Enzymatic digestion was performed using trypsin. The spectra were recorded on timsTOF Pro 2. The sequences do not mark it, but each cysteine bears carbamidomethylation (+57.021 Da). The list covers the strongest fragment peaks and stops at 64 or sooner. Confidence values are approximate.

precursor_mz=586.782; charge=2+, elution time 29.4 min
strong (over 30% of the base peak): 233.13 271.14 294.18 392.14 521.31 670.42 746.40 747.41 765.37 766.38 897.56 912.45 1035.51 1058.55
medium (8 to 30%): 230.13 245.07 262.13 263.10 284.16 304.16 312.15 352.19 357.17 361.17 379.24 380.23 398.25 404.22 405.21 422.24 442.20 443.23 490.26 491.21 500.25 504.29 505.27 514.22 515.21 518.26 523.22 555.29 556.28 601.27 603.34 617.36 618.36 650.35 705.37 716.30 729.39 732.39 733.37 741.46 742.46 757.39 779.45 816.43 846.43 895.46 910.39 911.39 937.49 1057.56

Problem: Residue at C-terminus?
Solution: K = lysine.

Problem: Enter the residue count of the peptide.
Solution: It contains 9 residues.

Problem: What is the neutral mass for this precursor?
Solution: Subtract 1.00728 from the m/z and multiply the result by 2: 1171.549 Da.

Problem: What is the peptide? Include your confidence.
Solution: M[+15.9949]LFDEVQFK
Certainty: 99%

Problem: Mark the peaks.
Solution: 233.13: a2 | 294.18: y2 | 357.17: int. EVQ | 392.14: int. FDE | 404.22: y3-H2O | 405.21: y3-NH3 | 422.24: y3 | 491.21: int. FDEV | 521.31: y4 | 523.22: b4 | 650.35: y5 | 765.37: y6 | 912.45: y7